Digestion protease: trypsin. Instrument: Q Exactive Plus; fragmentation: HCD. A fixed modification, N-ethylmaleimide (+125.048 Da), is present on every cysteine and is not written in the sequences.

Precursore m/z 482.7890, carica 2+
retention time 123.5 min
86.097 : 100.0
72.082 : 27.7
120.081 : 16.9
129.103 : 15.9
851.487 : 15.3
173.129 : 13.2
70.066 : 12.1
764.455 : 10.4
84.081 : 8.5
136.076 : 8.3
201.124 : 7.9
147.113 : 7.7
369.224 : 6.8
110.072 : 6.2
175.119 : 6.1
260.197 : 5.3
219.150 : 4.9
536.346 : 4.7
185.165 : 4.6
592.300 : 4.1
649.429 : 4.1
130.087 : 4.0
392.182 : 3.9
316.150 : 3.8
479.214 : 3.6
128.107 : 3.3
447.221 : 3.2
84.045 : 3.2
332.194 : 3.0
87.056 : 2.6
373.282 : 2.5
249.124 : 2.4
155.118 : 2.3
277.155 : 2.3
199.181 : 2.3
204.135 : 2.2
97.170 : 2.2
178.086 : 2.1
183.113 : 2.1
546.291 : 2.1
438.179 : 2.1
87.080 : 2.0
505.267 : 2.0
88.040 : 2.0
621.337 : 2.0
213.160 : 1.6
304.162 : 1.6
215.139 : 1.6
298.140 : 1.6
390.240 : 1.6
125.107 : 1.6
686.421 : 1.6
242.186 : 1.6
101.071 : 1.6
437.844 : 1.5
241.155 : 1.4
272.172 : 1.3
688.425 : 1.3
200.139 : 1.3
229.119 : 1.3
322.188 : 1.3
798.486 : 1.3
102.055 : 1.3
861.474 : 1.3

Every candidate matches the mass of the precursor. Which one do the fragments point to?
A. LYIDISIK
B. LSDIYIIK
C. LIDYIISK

Choice B (LSDIYIIK). In terms of matched b and y ions, the counts are 7 for A, 10 for B and 3 for C.

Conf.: high, 99%
Fragment ions: 147.113 = y1, 260.197 = y2, 373.282 = y3, 536.346 = y4, 649.429 = y5, 764.455 = y6, 851.487 = y7, 201.124 = b2, 316.150 = b3, 592.300 = b5, 129.103 = y1-18, 130.087 = y1-17, 242.186 = y2-18, 183.113 = b2-18, 298.140 = b3-18, 173.129 = a2, 229.119 = int DI, 277.155 = int IY, 390.240 = int IYI, 392.182 = int DIY, 479.214 = int SDIY, 505.267 = int DIYI, 84.081 = K-17 immonium, 86.097 = L/I immonium, 88.040 = D immonium, 136.076 = Y immonium